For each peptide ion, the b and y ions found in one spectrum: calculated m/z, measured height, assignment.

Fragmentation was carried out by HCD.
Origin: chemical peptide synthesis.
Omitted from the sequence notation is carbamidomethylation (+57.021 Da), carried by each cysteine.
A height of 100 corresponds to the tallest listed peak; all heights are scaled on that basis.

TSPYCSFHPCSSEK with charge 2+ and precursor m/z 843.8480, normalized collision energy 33
147.113	48	y1
276.155	19	y2
286.140	17	b3
363.187	17	y3
706.274	35	b12 2+
770.795	50	b13 2+
844.362	100	y7
1411.541	13	b12
1540.583	9	b13

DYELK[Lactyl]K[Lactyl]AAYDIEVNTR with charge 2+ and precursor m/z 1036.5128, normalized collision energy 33
175.119	75	y1
279.098	50	b2
390.210	36	y3
408.140	77	b3
489.278	28	y4
521.224	20	b4
618.321	27	y5
731.405	53	y6
846.432	45	y7
1009.495	59	y8
1080.532	57	y9
1151.569	100	y10
1351.685	61	y11
1551.801	18	y12

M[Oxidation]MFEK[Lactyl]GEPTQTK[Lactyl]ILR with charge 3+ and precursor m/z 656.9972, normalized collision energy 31
175.119	100	y1
279.083	31	b2
288.203	22	y2
301.205	5	y4 2+
351.729	6	y5 2+
401.287	9	y3
426.152	15	b3
514.809	18	y8 2+
519.717	14	b8 2+
555.194	26	b4
579.330	8	y9 2+
601.403	25	y4
607.841	4	y10 2+
702.451	43	y5
755.310	27	b5
830.509	46	y6
931.557	20	y7
941.374	19	b7
1028.610	25	y8

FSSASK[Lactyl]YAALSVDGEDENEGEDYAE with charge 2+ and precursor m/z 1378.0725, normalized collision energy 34
148.060	38	y1
219.098	72	y2
235.108	100	b2
393.177	30	b4
480.209	37	b5
680.325	59	b6
985.463	29	b9

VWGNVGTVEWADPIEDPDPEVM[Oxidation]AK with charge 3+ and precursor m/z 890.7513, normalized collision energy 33
147.113	47	y1
218.150	51	y2
286.155	68	b2
343.176	19	b3
457.219	100	b4
556.288	78	b5
593.296	9	y5
613.309	11	b6
714.357	30	b7
813.425	24	b8
902.429	6	y8
942.468	71	b9
1029.472	18	y18 2+
1128.547	23	b10
1199.584	25	b11
1314.611	55	b12
1471.662	6	y13

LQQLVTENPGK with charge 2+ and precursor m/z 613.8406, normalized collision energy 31
147.113	52	y1
204.134	12	y2
242.150	100	b2
301.187	72	y3
370.208	40	b3
372.698	3	y7 2+
415.230	31	y4
483.293	7	b4
493.269	5	y9 2+
544.273	8	y5
645.320	71	y6
683.409	6	b6
744.389	38	y7
857.473	39	y8
985.531	65	y9

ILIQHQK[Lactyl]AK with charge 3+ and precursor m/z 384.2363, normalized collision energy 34
147.113	60	y1
218.150	31	y2
227.175	30	b2
342.195	60	y5 2+
406.225	6	y6 2+
418.266	84	y3
462.767	22	y7 2+
519.309	7	y8 2+
546.325	61	y4
683.383	100	y5
811.442	37	y6
924.526	8	y7

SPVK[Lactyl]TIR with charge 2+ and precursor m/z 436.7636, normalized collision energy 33
175.119	36	y1
185.092	25	b2
284.160	6	b3
288.203	8	y2
295.187	1	y4 2+
344.721	6	y5 2+
389.251	34	y3
393.248	55	y6 2+
484.277	2	b4
585.324	1	b5
589.367	100	y4
688.435	84	y5
698.408	5	b6
785.488	13	y6